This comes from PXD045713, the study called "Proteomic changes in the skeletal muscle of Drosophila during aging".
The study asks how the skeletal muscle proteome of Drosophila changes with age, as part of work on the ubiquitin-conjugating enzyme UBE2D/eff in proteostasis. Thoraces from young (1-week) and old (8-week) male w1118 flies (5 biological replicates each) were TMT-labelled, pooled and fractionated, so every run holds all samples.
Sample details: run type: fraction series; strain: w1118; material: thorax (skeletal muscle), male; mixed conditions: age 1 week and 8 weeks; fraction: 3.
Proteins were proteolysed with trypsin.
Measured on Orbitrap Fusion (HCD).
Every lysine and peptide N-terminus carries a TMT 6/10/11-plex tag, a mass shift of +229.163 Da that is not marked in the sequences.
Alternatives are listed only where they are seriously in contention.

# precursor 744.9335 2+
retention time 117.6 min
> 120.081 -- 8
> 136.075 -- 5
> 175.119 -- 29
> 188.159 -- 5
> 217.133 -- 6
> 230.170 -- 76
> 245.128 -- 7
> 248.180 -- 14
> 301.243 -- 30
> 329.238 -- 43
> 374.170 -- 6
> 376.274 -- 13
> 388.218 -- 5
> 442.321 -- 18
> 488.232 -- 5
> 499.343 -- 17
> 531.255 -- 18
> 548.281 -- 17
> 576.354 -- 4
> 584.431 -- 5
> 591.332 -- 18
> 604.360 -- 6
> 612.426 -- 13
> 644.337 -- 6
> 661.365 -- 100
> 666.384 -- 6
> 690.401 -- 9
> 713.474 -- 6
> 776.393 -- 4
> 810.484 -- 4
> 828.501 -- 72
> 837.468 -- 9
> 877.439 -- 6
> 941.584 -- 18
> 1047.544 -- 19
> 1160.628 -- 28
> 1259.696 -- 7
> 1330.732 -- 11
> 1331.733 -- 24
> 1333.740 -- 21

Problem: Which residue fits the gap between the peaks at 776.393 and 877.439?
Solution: It works out to 101.046, which fits threonine (T) (residue mass 101.048).

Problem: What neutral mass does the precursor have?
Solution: With 1.00728 as the proton mass, (m/z − 1.00728) × 2 = 1487.852 Da.

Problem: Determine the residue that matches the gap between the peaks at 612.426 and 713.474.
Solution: Subtraction gives 101.048, which matches the residue mass of threonine (T) (101.048).

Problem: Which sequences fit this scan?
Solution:
- VLGLTDLPFER, probability 99%

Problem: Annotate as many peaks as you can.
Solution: 661.365 y5; 230.170 whole tag; 828.501 b6; 329.238 b1; 301.243 a1; 175.119 y1; 1160.628 y10; 1047.544 y9; 442.321 b2; 531.255 y4-17; 941.584 b7; 499.343 b3; 548.281 y4; 612.426 b4; 120.081 immonium F; 245.128 internal PF; 644.337 y5-17; 374.170 internal PFE; 877.439 y7; 217.133 internal PF-28; 713.474 b5; 584.431 a4; 776.393 y6; 810.484 b6-18

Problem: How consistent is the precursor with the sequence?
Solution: The calculated m/z comes out at 744.9348, for an error of -1.8 ppm.

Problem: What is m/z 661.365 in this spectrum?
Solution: At m/z 661.365: y5, corresponding to the last 5 residues (LPFER), charge 1+.

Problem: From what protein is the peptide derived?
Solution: protein-tyrosine-phosphatase (Ptp4E, Q24495), residues 186 to 196 (not unique: other genes encoding it, 1).